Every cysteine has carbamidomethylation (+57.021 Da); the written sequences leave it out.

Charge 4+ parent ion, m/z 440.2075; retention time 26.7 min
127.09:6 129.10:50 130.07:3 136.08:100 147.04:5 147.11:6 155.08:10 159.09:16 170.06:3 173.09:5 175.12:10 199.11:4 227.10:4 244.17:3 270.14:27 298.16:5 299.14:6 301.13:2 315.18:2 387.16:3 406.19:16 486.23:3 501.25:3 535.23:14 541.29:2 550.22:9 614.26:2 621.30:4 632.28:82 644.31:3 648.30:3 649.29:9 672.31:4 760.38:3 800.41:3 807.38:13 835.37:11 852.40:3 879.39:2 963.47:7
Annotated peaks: 136.08 = immonium Y; 159.09 = immonium W; 175.12 = y1; 199.11 = int(PE-CO); 227.10 = int(PE); 299.14 = a2; 315.18 = int(WK); 387.16 = int(DRD); 406.19 = y3; 486.23 = int(DRDV); 535.23 = y4; 550.22 = int(YDRD); 632.28 = y5; 760.38 = y6
Likeliest peptide: YYDRDVWKPEACR, highly likely
Modifications: only the fixed ones
Elemental formula: C78H112N22O23S
Bonds covered: 5 of 12
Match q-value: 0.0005
Observed mass: 1756.801 Da
Residues the ladder does not order: Y1-W7, A11-C12

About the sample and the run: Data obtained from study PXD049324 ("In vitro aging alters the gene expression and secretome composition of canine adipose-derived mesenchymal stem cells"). Source organism: Canis lupus familiaris. Sample conditions: strain: adipose-derived mesenchymal stem cells; material: secretome (conditioned culture medium); health: healthy donor; medium: serum-free DMEM low glucose, 48 h; extract: TCA/deoxycholate protein precipitation, trypsin digest. The peptides result from digestion with trypsin. Instrument for these spectra: Q Exactive Plus.